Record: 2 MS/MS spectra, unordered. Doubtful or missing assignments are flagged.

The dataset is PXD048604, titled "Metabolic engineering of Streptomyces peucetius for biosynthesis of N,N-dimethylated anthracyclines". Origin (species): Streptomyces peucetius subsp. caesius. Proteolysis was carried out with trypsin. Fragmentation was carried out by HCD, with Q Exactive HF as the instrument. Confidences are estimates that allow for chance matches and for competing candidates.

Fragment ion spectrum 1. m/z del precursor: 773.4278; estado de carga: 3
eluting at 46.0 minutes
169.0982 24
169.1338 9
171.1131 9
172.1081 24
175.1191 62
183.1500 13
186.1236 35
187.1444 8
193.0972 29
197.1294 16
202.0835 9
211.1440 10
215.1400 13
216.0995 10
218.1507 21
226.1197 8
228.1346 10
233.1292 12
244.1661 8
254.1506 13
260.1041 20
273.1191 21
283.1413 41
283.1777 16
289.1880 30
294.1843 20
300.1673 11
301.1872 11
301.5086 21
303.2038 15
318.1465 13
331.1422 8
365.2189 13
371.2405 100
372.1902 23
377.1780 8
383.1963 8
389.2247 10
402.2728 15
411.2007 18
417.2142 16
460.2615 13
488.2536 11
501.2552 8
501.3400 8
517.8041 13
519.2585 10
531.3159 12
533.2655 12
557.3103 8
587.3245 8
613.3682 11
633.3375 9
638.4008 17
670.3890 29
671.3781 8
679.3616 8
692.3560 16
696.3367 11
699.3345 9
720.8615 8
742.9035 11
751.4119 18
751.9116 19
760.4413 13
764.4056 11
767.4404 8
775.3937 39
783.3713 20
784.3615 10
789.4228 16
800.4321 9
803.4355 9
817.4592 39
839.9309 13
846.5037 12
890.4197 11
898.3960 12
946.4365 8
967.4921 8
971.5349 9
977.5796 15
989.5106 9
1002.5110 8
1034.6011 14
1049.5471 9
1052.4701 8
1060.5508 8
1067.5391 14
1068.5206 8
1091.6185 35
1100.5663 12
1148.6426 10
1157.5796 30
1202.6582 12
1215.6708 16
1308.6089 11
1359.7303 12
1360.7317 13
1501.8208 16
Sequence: K(cam)INSAVFPGQQGGPLEHVIAAK (prob. 0.70); else (cam)-KINSAVFPGQQGGPLEHVIAAK (prob. 0.20)
Marked peaks (first sequence): y2 (218.1507), int(NSA) (273.1191), int(PGQ) (283.1413), y3 (289.1880), int(NSAV) (372.1902), y4 (402.2728), int(PGQQ) (411.2007), y5 (501.3400), y10²⁺ (517.8041), y6 (638.4008), b6 (670.3890), y15-NH3²⁺ (742.9035), y15²⁺ (751.4119), y15²⁺+i (751.9116), y7 (767.4404), b7-NH3 (800.4321), b7 (817.4592), b9 (971.5349), y9 (977.5796), y10 (1034.6011), y11 (1091.6185), y12-NH3 (1202.6582), y15 (1501.8208)

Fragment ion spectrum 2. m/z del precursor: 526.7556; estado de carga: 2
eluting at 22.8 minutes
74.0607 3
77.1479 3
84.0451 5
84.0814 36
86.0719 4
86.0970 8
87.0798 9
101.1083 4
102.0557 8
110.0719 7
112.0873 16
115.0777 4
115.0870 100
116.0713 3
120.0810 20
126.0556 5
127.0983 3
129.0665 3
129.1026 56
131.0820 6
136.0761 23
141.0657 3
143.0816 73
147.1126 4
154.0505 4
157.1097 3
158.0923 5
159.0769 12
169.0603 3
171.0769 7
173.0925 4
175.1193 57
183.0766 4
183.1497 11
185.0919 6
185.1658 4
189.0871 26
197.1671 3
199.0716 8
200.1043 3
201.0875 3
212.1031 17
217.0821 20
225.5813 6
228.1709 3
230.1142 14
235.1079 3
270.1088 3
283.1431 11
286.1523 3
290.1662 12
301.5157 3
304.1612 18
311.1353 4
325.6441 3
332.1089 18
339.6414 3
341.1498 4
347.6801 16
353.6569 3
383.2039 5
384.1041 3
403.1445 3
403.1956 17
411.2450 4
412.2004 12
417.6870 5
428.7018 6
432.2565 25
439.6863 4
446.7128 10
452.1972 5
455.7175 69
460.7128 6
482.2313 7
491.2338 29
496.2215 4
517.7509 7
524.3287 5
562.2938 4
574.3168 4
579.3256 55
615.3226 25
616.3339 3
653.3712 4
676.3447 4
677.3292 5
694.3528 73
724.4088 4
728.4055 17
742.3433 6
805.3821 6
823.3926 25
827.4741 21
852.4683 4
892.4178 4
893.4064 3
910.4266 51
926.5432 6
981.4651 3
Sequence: AASEDFKER (prob. 0.99)
PTMs: none; Formula: C44H69N13O17; Mass error: +3.0 ppm
Marked peaks: imm E-H2O (84.0451), imm K-NH3 (84.0814), imm K (101.1083), imm E (102.0557), imm R-NH3 (112.0873), a2 (115.0870), imm F (120.0810), int(AS-CO) (131.0820), int(AS-H2O) (141.0657), b2 (143.0816), y1-H2O (157.1097), y1-NH3 (158.0923), int(AS) (159.0769), y1 (175.1193), int(SE-CO) (189.0871), int(SE-H2O) (199.0716), b3-H2O (212.1031), int(SE) (217.0821), b3 (230.1142), y2-H2O (286.1523), y4²⁺ (290.1662), y2 (304.1612), int(SED) (332.1089), b4-H2O (341.1498), y5²⁺ (347.6801), int(ASED) (403.1445), y6-H2O²⁺ (403.1956), y6²⁺ (412.2004), y3 (432.2565), y7-H2O²⁺ (446.7128), y7²⁺ (455.7175), y8-H2O²⁺ (482.2313), y8²⁺ (491.2338), precursor-H2O²⁺ (517.7509), y4-NH3 (562.2938), y4 (579.3256), y5-H2O (676.3447), y5-NH3 (677.3292), y5 (694.3528), y6-H2O (805.3821), y6 (823.3926), y7-H2O (892.4178), y7-NH3 (893.4064), y7 (910.4266), y8 (981.4651)